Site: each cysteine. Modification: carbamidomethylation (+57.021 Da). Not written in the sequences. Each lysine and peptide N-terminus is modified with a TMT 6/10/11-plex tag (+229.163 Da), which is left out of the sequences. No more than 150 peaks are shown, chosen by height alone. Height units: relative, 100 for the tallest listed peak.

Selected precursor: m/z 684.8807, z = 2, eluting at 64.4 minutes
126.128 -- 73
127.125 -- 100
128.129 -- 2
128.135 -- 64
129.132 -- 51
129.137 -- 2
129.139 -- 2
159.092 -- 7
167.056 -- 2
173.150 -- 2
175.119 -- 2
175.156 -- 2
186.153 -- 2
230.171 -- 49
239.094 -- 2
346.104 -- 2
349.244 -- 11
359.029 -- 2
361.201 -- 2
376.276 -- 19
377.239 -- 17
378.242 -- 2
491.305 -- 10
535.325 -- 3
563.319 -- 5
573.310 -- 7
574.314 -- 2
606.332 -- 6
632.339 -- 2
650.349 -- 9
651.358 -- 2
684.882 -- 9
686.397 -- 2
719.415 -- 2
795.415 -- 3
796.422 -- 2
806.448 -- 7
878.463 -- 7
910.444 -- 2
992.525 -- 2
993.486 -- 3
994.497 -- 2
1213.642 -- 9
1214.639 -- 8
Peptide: FWSIDDK
Confidence: 99%
PTMs: only the fixed ones
Chemical formula: C59[13C]8H99N11[15N]2O17
Calculated monoisotopic mass: 1367.7491 Da
Matched intensity: 90%
Bonds covered: 6 of 6
Fragment assignments: reporter (126.13) | reporter (127.13) | reporter (128.13) | reporter (128.14) | reporter (129.13) | reporter (129.14) | reporter (129.14) | immonium W (159.09) | cleaved tag (230.17) | a1 (349.24) | y1 (376.28) | b1 (377.24) | b1 13C (378.24) | y2 (491.31) | a2 (535.33) | b2 (563.32) | y3 (606.33) | b3-H2O (632.34) | b3 (650.35) | b3 13C (651.36) | precursor++ (684.88) | y4 (719.42) | y5 (806.45) | b5 (878.46) | y6 (992.53) | b6 (993.49) | b6 13C (994.50)

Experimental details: The sample was prepared from Danio rerio. Recorded for this sample: material: liver; time: 21 days exposure. Enzyme used for proteolysis: trypsin. Data acquired on Q Exactive.